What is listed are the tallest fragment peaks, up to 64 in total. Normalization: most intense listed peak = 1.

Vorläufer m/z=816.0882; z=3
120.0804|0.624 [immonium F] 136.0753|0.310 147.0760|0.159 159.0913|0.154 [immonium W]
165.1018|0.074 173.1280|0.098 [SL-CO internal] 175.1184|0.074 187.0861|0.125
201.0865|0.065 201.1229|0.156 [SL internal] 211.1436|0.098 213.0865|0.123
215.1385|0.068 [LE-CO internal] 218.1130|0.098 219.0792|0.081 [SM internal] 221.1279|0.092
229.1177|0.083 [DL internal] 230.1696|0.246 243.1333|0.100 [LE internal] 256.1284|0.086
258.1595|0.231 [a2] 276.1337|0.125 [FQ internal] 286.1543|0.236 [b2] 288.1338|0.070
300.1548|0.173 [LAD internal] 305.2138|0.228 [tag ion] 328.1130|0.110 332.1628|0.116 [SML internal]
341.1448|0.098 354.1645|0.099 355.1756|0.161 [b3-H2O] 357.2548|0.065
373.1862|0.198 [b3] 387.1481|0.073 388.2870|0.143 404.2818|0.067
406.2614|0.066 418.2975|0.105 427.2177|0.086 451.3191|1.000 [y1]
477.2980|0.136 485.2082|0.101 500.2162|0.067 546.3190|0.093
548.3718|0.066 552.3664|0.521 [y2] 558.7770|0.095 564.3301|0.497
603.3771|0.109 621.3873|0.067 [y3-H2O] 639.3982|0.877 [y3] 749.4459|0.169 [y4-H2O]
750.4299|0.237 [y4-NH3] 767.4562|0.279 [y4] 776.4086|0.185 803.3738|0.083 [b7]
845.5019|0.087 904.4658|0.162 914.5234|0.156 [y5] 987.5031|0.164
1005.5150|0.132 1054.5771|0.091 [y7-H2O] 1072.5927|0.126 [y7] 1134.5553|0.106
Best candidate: VWSMLADLEESLGTFQSTK[+304.2071]
Probability correct: 0.99
PTMs: a TMTpro tag on K19 | Chemical formula: C103[13C]7H173N23[15N]2O35S | Calculated mass: 2445.2422 Da | Error: +0.2 ppm | Explained intensity: 59% | Bond coverage: 9 of 18 | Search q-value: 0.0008 | Protein: Pre-mRNA-splicing factor SYF1 (Xab2, Q9DCD2) | Location: 486-504 | Residues whose order the peaks leave open: V1-W2, M4-D7, L8-L12, G13-T14

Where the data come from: The biological material was derived from Mus musculus. Protease for the digest: trypsin. The experiment used Orbitrap Fusion Lumos as its mass spectrometer.